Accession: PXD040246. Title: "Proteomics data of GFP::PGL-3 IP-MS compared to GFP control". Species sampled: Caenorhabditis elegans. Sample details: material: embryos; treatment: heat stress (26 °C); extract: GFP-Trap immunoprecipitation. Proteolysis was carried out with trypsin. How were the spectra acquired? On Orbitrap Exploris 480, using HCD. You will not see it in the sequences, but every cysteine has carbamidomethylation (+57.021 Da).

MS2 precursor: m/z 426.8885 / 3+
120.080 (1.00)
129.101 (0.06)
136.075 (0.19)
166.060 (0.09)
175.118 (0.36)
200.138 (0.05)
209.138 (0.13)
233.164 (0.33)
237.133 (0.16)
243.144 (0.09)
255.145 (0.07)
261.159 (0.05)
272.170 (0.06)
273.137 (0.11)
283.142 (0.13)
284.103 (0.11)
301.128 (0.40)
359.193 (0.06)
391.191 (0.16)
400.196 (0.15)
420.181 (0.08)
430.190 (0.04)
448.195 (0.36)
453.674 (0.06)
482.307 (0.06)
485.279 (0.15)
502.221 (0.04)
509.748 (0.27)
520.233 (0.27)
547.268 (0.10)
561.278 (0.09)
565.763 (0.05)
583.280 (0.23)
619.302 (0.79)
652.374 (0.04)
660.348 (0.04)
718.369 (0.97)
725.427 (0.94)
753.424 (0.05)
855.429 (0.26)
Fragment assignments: {"175.118": "y1+", "391.191": "y3+", "520.233": "y4+", "619.302": "y5+", "718.369": "y6+", "855.429": "y7+", "509.748": "y8++", "583.280": "y9++", "261.159": "b2+", "561.278": "b4+", "660.348": "b5+", "502.221": "y4-H2O+", "243.144": "b2-H2O+", "233.164": "a2+", "209.138": "HV-CO internal", "237.133": "HV internal", "301.128": "YH internal", "400.196": "YHV internal", "448.195": "FYH internal", "547.268": "FYHV internal", "120.080": "Imm-F", "136.075": "Imm-Y"}
Possible identities:
  LFYHVVETDR: 99%
Modified residues: none | Chemical formula: C59H87N15O17 | Calculated monoisotopic mass: 1277.6404 Da | Mass error: +2.5 ppm | Cleavages seen: 8 of 9 | Observed mass: 1277.644 Da | Residues whose order the peaks leave open: T8-D9